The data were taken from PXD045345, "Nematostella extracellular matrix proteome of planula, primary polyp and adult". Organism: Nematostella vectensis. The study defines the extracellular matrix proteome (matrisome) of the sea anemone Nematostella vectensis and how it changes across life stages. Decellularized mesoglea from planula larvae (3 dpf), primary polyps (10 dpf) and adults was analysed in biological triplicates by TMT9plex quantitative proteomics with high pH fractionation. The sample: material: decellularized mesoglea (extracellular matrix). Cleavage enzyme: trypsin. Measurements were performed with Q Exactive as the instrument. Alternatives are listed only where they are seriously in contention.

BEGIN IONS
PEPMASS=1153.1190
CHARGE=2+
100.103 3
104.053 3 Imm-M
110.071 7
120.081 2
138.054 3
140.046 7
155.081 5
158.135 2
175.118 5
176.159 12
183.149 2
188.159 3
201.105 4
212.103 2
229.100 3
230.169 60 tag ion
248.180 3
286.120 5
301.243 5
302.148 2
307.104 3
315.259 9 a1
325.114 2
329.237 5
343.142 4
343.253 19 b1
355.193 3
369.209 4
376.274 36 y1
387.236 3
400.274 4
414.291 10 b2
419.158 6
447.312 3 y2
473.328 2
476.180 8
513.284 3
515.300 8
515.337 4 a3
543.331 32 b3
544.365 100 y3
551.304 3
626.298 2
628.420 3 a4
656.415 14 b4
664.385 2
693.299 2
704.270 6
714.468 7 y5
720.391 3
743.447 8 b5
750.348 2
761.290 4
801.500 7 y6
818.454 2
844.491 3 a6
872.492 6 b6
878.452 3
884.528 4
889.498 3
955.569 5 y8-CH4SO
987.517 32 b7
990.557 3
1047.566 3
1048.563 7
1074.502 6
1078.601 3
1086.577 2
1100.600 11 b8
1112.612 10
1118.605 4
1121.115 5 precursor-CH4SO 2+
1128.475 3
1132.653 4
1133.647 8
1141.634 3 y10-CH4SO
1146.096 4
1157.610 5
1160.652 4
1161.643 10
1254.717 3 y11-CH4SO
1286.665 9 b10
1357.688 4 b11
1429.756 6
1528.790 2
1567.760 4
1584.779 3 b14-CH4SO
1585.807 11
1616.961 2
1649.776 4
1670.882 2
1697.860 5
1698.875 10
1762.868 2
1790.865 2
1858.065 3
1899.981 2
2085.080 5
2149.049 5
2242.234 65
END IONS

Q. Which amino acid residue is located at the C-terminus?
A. That is lysine (K).

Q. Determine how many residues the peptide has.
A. Residues: 18.

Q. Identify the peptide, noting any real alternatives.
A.
  (+229.16)-LAELSEDLGEAM(+15.99)SGIPAK(+229.16) (99%)

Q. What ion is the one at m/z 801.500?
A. It is y6 at m/z 801.500: the last 6 residues (SGIPAK), charge 1+.

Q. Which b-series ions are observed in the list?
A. b1, b2, b3, b4, b5, b6, b7, b8, b10 and b11.

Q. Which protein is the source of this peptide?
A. pyridoxal 5'-phosphate synthase (glutamine hydrolyzing) (NEMVEDRAFT_v1g194582, A7SXL5), residues 299 to 316.

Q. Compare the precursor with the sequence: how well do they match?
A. The calculated m/z comes out at 1153.1217, for an error of -2.3 ppm.